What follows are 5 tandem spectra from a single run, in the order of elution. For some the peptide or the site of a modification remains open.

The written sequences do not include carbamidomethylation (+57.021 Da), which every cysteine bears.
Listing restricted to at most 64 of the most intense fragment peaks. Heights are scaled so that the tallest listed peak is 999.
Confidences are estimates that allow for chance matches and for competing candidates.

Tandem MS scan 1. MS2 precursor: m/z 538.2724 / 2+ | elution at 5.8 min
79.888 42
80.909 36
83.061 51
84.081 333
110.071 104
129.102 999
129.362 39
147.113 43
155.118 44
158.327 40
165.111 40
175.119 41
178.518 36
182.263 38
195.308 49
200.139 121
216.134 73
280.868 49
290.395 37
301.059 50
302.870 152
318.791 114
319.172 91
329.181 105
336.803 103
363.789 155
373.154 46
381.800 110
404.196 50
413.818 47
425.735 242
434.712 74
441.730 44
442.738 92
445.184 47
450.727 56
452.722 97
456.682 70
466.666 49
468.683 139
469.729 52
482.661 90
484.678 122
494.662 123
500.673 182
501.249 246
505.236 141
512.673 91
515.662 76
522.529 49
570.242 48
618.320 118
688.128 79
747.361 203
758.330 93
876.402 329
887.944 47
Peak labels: 175.119 (y1), 319.172 (y3), 505.236 (y5), 618.320 (y6), 747.361 (y7), 876.402 (y8), 200.139 (b2), 329.181 (b3), 84.081 (immonium K-NH3)
Call: AKEELGEGSR
Conf.: 99%
Modifications: none | Neutral mass: 1074.530 Da | Order not shown by the fragments: A1-K2, G6-E7, G8-S9

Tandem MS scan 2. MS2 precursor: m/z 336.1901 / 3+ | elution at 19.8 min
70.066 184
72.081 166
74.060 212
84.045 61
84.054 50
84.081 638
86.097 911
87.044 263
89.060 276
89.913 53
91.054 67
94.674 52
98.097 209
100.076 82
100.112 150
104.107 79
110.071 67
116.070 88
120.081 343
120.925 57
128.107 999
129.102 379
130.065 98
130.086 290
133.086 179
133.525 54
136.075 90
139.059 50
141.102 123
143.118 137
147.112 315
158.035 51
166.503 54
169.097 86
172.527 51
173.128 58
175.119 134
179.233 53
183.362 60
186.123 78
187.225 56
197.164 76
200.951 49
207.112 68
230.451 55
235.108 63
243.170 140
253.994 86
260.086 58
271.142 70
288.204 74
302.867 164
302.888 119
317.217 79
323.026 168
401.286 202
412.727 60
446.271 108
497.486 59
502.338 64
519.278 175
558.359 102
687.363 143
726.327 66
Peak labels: no assignments
Call: no confident match
Neutral mass: 1005.548 Da

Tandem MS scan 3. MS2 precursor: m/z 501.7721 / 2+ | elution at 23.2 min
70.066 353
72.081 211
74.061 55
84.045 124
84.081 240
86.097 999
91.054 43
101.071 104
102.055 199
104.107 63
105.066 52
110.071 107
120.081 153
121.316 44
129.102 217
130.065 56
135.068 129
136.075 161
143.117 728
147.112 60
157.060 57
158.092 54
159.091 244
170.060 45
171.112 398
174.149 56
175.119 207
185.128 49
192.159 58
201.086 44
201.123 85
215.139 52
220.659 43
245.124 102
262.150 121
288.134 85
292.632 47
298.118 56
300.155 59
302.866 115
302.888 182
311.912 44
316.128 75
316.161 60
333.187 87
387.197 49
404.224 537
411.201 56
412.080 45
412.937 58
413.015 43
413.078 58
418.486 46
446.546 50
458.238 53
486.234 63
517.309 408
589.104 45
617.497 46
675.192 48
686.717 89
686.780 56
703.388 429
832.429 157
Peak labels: 175.119 (y1), 262.150 (y2), 333.187 (y3), 404.224 (y4), 517.309 (y5), 703.388 (y6), 832.429 (y7), 171.112 (b2), 300.155 (b3), 486.234 (b4), 158.092 (y1-NH3), 245.124 (y2-NH3), 316.161 (y3-NH3), 387.197 (y4-NH3), 143.117 (a2), 458.238 (a4), 185.128 (int. IA), 288.134 (int. EW-CO), 298.118 (int. EW-H2O), 316.128 (int. EW), 84.045 (immonium E-H2O), 86.097 (immonium L/I), 102.055 (immonium E), 159.091 (immonium W)
Call: GLEWIAASR
Conf.: 99%
Modifications: none | Neutral mass: 1001.530 Da | Order not shown by the fragments: G1-L2

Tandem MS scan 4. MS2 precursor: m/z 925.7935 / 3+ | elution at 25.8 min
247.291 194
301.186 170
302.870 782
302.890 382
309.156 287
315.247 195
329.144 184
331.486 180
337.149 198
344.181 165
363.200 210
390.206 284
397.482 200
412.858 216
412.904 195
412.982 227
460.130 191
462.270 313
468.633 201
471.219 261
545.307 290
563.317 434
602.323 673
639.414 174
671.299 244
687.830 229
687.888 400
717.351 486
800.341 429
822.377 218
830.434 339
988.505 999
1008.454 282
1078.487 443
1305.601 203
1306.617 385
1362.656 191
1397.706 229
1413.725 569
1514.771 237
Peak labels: 602.323 (y5), 717.351 (y6), 830.434 (y7), 988.505 (y9), 1413.725 (y14), 1514.771 (y15), 329.144 (b3), 471.219 (b5), 671.299 (b7), 800.341 (b8), 1362.656 (b14), 363.200 (int. PPPA), 462.270 (int. PPPAV), 563.317 (int. PPPAVT)
Call: AQEAAAEEPPPAVTPAASVSALDLGEQR
Conf.: 90%
Modifications: none | Neutral mass: 2774.359 Da | Order not shown by the fragments: A1-E3, A6-E7, P9-V13, P15-V19, S20-A21, L24-R28

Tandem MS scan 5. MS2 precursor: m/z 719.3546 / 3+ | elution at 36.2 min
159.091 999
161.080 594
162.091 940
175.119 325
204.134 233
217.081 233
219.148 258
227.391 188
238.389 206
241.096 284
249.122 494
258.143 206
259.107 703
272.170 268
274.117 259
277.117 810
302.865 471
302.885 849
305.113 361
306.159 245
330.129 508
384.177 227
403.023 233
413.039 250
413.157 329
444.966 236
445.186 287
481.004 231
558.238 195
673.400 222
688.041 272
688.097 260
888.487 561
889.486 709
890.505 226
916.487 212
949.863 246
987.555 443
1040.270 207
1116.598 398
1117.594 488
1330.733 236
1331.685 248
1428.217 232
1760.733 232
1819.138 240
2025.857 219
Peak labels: no assignments
Call: no confident match
Neutral mass: 2155.042 Da

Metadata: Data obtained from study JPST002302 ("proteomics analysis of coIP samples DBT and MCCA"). Sample: Mus musculus. Heart lysates in RIPA buffer immunoprecipitated with anti-DBT, anti-MCCA or IgG on protein G beads; tryptic peptides analysed label-free by nanoLC C18 on Q Exactive HF, positive ESI, data-dependent acquisition. Sample conditions: genotype: wild type; treatment: IgG control pull-down. Proteins were subjected to digestion with trypsin. Fragmented by HCD.